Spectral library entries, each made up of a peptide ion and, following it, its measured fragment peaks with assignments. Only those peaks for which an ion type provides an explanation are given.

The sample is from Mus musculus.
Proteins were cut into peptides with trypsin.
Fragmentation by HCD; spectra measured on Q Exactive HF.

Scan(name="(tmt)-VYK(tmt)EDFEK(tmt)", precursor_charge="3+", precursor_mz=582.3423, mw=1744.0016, peak_list={
    120.081: (37, "immonium F"),
    136.076: (119, "immonium Y"),
    230.170: (999, "tag ion"),
    301.244: (163, "a1"),
    329.238: (209, "b1"),
    376.276: (302, "y1"),
    492.302: (59, "b2"),
    505.319: (134, "y2"),
    547.318: (273, "b5^2"),
    652.387: (273, "y3"),
    685.375: (47, "b7^2"),
    708.893: (123, "y7^2"),
    765.397: (52, "int. YK(tmt)ED"),
    767.414: (105, "y4"),
    896.456: (87, "y5")
})
How sure: very high, 99%

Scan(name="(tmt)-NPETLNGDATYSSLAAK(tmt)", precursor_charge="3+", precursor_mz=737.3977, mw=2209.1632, peak_list={
    102.055: (69, "immonium E"),
    136.076: (685, "immonium Y"),
    172.072: (76, "int. NG"),
    201.123: (68, "int. SL"),
    228.134: (68, "int. LN"),
    230.170: (999, "tag ion"),
    287.098: (88, "int. NGD"),
    344.213: (352, "b1"),
    376.275: (807, "y1"),
    447.313: (659, "y2"),
    518.350: (744, "y3"),
    570.308: (315, "b3"),
    631.434: (162, "y4"),
    653.346: (136, "b4-18"),
    671.356: (444, "b4"),
    718.466: (163, "y5"),
    784.440: (320, "b5"),
    805.498: (233, "y6"),
    898.482: (201, "b6"),
    1070.532: (279, "b8"),
    1141.570: (105, "b9"),
    1224.606: (134, "b10-18")
})
How sure: very high, 99%

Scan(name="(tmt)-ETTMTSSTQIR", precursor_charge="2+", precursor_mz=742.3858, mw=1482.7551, peak_list={
    101.071: (197, "immonium Q"),
    112.087: (115, "immonium R-17"),
    158.092: (208, "y1-17"),
    175.119: (779, "y1"),
    230.170: (999, "tag ion"),
    331.218: (391, "a1"),
    359.213: (474, "b1"),
    432.265: (142, "a2"),
    460.260: (192, "b2"),
    561.308: (283, "b3"),
    691.374: (131, "y6"),
    692.349: (397, "b4"),
    733.380: (107, "precursor-18^2"),
    775.385: (117, "b5-18"),
    792.420: (215, "y7"),
    793.394: (265, "b5"),
    862.416: (138, "b6-18"),
    880.428: (206, "b6"),
    923.460: (145, "y8"),
    949.448: (157, "b7-18"),
    967.461: (192, "b7"),
    1024.512: (193, "y9"),
    1050.498: (160, "b8-18"),
    1068.506: (107, "b8"),
    1125.557: (412, "y10"),
    1196.565: (101, "b9")
})
How sure: very high, 99%

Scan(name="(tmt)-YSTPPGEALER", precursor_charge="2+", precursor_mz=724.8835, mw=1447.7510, peak_list={
    158.092: (83, "y1-17"),
    175.119: (640, "y1"),
    230.170: (999, "tag ion"),
    284.124: (71, "int. PGE"),
    287.135: (86, "y2-17"),
    355.161: (81, "int. PGEA"),
    365.238: (293, "a1"),
    381.177: (180, "int. PPGE"),
    393.233: (393, "b1"),
    452.214: (143, "int. PPGEA"),
    452.270: (109, "a2"),
    480.266: (440, "b2"),
    488.283: (327, "y4"),
    553.318: (243, "a3"),
    563.303: (186, "b3-18"),
    565.298: (77, "int. PPGEAL"),
    581.313: (598, "b3"),
    771.399: (150, "y7"),
    832.440: (79, "b6"),
    851.425: (220, "y8-17"),
    868.452: (628, "y8"),
    961.483: (190, "b7"),
    969.500: (120, "y9"),
    1032.520: (170, "b8"),
    1056.532: (343, "y10")
})
How sure: very high, 99%

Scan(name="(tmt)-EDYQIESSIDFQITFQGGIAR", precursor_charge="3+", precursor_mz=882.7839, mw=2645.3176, peak_list={
    101.071: (180, "immonium Q"),
    102.055: (129, "immonium E"),
    120.081: (488, "immonium F"),
    136.076: (198, "immonium Y"),
    158.092: (76, "y1-17"),
    173.128: (86, "int. SI-28"),
    175.119: (446, "y1"),
    201.123: (86, "int. SI"),
    229.118: (87, "int. ID"),
    230.170: (250, "tag ion"),
    242.150: (74, "int. QI"),
    246.156: (86, "y2"),
    276.134: (135, "int. FQ"),
    316.150: (71, "int. SID"),
    473.283: (200, "y5"),
    474.240: (307, "b2"),
    601.342: (133, "y6"),
    637.303: (294, "b3"),
    737.367: (107, "a4"),
    748.410: (196, "y7"),
    765.362: (999, "b4"),
    849.457: (541, "y8"),
    878.445: (387, "b5"),
    962.542: (298, "y9"),
    1007.488: (272, "b6"),
    1090.600: (121, "y10"),
    1094.522: (120, "b7"),
    1163.540: (163, "b8-18"),
    1237.668: (105, "y11"),
    1352.696: (128, "y12"),
    1409.663: (130, "b10")
})
How sure: very high, 99%

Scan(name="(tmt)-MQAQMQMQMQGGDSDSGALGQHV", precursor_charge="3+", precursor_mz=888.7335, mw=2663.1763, peak_list={
    101.071: (238, "immonium Q"),
    104.053: (451, "immonium M"),
    110.072: (328, "immonium H"),
    230.170: (625, "tag ion"),
    255.145: (346, "y2"),
    260.106: (357, "int. QM"),
    361.210: (103, "b1"),
    440.226: (188, "y4"),
    489.269: (247, "b2"),
    553.309: (73, "y5"),
    560.306: (309, "b3"),
    660.371: (115, "a4"),
    688.365: (999, "b4"),
    768.400: (86, "y8"),
    819.405: (382, "b5"),
    919.469: (101, "a6"),
    947.464: (577, "b6"),
    970.458: (78, "y10"),
    1078.505: (168, "b7"),
    1199.528: (102, "y13"),
    1206.561: (81, "b8")
})
How sure: very high, 99%